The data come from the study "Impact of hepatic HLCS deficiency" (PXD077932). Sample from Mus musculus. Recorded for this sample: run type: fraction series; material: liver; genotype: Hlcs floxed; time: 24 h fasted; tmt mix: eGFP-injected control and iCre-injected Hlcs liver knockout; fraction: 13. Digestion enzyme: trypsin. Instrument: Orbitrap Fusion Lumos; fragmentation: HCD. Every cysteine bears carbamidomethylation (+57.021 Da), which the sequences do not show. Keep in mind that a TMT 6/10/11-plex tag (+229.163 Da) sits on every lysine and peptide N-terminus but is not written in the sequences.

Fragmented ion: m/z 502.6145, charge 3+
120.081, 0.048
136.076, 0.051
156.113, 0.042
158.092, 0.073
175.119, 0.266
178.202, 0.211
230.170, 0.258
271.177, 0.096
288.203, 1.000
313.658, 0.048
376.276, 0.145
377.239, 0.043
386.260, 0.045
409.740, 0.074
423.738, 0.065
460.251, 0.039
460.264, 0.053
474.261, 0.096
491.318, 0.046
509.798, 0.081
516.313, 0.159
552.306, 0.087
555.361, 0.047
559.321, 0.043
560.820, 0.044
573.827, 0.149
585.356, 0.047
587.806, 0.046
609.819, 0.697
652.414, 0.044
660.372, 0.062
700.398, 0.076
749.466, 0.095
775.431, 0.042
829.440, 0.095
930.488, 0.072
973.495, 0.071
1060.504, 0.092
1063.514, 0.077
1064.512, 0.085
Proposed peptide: FRPSETVGDLR (near certain)
Calculated mass: 1504.8201 Da
Precursor error: +1.1 ppm
Matched intensity: 68%
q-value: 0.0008
Residues whose order the peaks leave open: P3-E5
Labelled peaks:
mz,ion
120.081,F immonium
158.092,y1-17
175.119,y1
230.170,intact tag
271.177,y2-17
288.203,y2
377.239,b1
423.738,b5(2+)
460.251,y4
474.261,b6(2+)
516.313,b2-17
552.306,b8(2+)
559.321,y5
609.819,b9(2+)
660.372,y6
700.398,b4-17
829.440,b5-17
930.488,b6-17
973.495,y9